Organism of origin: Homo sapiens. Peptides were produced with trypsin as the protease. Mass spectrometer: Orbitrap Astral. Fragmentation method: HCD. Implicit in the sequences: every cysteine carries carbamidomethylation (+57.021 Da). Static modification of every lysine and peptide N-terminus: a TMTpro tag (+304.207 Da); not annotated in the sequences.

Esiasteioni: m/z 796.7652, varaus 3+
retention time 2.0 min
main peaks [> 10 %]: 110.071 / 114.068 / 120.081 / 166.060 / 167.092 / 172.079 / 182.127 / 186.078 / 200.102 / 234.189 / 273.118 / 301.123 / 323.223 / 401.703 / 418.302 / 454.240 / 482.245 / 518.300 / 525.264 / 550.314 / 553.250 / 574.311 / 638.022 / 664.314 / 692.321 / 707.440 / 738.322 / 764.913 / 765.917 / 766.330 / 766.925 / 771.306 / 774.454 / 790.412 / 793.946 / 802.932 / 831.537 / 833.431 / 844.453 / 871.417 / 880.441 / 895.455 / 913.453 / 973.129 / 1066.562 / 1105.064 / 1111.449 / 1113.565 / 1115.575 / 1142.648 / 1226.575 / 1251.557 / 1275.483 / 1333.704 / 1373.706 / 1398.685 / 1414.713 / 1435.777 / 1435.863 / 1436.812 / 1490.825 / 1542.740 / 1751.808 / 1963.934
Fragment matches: 1490.825 y11; 802.932 y12(2+); 550.314 b3; 1066.562 b8; 793.946 y12-H2O(2+); 880.441 b6-H2O; 120.081 imm F
Possible sequences: {"STGFSNPASQSTSQRPK": 0.90}
Mods: only the fixed ones | Elemental formula: C89[13C]14H168N26[15N]4O34 | Calculated monoisotopic mass: 2387.2690 Da | Precursor error: +2.0 ppm | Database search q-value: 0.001 | Organism: Homo sapiens | Precursor neutral mass: 2387.274 Da